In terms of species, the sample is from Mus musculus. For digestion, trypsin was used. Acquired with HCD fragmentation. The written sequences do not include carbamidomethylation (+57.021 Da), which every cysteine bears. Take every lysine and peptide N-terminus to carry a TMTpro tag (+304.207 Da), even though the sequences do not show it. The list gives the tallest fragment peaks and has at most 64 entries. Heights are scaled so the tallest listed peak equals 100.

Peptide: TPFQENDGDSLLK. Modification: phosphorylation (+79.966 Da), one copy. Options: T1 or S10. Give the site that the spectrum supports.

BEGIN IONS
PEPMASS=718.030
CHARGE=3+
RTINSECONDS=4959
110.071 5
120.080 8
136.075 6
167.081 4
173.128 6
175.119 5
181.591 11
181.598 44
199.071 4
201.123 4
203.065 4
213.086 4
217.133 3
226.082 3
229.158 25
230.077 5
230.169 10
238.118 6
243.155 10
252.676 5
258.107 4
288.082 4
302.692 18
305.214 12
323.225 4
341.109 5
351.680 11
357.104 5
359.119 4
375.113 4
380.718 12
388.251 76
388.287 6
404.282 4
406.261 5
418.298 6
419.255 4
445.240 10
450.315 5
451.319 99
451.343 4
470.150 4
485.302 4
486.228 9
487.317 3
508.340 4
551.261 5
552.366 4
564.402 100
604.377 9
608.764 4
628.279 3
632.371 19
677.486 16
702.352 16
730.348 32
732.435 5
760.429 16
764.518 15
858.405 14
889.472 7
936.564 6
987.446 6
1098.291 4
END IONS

The site is T1, and the peptide is written T(+79.97)PFQENDGDSLLK. Judged by b3 at 730.348, y4 at 764.518 and b4 at 858.405, the fit is to T1 and not to S10.

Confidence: very high, 99%
Interpreted peaks:
120.080 → imm F
173.128 → internal SL-CO
201.123 → internal SL
203.065 → internal DS
230.077 → internal ND
258.107 → internal QE
288.082 → internal DGD
305.214 → intact tag
341.109 → internal END-H2O
359.119 → internal END
375.113 → internal DGDS
451.319 → y1
485.302 → b2-H3PO4
486.228 → b1
564.402 → y2
632.371 → b3-H3PO4
677.486 → y3
702.352 → a3
730.348 → b3
760.429 → b4-H3PO4
764.518 → y4
858.405 → b4
889.472 → b5-H3PO4
936.564 → y6
987.446 → b5